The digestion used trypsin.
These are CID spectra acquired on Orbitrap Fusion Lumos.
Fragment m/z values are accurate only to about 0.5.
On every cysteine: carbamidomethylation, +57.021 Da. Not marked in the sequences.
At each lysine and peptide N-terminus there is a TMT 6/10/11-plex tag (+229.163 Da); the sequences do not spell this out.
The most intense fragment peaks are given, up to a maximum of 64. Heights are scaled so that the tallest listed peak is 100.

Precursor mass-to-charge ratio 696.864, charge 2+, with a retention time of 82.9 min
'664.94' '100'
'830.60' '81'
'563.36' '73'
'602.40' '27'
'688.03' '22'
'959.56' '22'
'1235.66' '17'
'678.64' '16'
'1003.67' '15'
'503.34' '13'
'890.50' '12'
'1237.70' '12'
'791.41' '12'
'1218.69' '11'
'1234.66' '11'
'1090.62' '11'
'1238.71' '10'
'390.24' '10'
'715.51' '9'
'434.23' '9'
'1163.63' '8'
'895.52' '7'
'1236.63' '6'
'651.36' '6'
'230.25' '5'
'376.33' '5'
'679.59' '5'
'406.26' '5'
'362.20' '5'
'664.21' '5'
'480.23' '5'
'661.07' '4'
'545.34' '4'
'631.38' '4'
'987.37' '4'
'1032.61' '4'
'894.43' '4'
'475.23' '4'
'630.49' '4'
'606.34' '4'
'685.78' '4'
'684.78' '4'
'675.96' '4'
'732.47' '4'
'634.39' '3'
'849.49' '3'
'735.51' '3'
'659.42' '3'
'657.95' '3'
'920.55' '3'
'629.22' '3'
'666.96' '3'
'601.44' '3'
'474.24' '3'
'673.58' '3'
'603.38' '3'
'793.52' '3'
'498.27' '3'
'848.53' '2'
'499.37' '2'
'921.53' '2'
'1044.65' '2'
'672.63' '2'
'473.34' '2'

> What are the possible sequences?
CLVIDEMQR - near certain, 99%

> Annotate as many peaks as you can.
y3 (434.23), y4 (563.36), y6 (791.41), y7 (890.50), y8 (1003.67), b1 (390.24), b2 (503.34), b3 (602.40), b4 (715.51), b5 (830.60), b6 (959.56), b7 (1090.62), b8 (1218.69), y4-H2O (545.34), a1 (362.20), precursor-H2O++ (688.03), b3 isotope (603.38)

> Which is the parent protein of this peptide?
E1A-binding protein p400 (EP400, Q96L91), residues 1215 to 1223.